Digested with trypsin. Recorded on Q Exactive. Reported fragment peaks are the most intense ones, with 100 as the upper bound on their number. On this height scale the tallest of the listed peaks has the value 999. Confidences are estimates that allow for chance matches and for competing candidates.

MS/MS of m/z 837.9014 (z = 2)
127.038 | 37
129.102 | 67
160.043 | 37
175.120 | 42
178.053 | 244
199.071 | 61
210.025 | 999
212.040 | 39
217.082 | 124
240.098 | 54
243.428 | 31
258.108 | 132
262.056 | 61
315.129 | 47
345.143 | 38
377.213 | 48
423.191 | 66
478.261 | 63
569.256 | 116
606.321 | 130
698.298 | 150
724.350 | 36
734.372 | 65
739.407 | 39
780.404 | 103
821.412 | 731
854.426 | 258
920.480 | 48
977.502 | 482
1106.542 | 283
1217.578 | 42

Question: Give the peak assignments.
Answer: 175.120 -> y(1) +R, 377.213 -> y(3) +TT, 478.261 -> y(4) +T, 606.321 -> y(5) +Q, 734.372 -> y(6) +Q, 821.412 -> y(7) +S, 920.480 -> y(8) +V, 977.502 -> y(9) +G, 1106.542 -> y(10) +E, 569.256 -> b(5), 698.298 -> b(6) +E, 1217.578 -> y(11)-NH3, 423.191 -> b(4)-H2O, 199.071 -> internal-SE-H2O, 217.082 -> internal-SE, 240.098 -> internal-EQ-H2O, 258.108 -> internal-EQ, 315.129 -> internal-QEG

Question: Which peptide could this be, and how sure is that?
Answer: (pyro)-QLSEQEGVSQQTTTR
Match confidence: 99%

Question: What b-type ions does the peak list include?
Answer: b5 and b6.

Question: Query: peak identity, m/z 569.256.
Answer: At m/z 569.256: b(5), corresponding to the first 5 residues (QLSEQ), charge 1+.

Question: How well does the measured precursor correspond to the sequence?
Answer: The error is +1.5 ppm, given a calculated m/z of 837.9001.

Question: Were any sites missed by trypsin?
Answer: None were missed.